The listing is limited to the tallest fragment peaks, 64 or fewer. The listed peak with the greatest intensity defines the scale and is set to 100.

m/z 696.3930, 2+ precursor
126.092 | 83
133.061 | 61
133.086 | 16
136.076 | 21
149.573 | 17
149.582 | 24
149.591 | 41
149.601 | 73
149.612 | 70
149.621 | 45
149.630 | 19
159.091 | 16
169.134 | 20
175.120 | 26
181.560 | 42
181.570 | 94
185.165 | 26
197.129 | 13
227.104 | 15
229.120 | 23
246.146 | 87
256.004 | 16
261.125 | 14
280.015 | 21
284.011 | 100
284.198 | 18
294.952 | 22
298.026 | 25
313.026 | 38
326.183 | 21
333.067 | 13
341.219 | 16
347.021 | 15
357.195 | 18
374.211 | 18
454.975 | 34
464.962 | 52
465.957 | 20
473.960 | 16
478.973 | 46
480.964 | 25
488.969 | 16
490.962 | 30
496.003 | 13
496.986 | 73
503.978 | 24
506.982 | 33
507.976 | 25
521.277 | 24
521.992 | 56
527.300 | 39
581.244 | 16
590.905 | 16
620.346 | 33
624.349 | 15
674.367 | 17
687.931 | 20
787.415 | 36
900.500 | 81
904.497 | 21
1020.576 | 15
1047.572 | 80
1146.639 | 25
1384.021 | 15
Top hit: WGLK[+42.0106]PYIFVLN
Certainty: 50%
Other possibilities: WGLK[+42.0106]PYLFVLN [50%]
The sequence fits with Ile and with Leu.
Neutral mass: 1390.771 Da
Ions assigned, assuming the first:
126.092: immonium K(ac)-NH3
133.061: y1
136.076: immonium Y
159.091: immonium W
229.120: y2-NH3
246.146: y2
341.219: internal GLK[+42.0106]
357.195: b3
374.211: internal PYI
521.277: internal PYIF
527.300: b4
620.346: internal PYIFV
624.349: b5
787.415: b6
900.500: b7
1047.572: b8
1146.639: b9

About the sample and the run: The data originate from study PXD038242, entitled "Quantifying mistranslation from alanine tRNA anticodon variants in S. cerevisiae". Derived from Saccharomyces cerevisiae. Bead-beating lysis, reduction/alkylation, LysC digestion (or Sulfo-NHS acetylation plus trypsin for Lys variants), C18 stage-tip desalting; C18 nanoLC 95-min gradient, Orbitrap Eclipse data-dependent HCD MS/MS. Recorded for this sample: material: cells; medium: medium lacking leucine and uracil. Proteins were proteolysed with trypsin. Spectra were recorded on Orbitrap Eclipse using HCD fragmentation.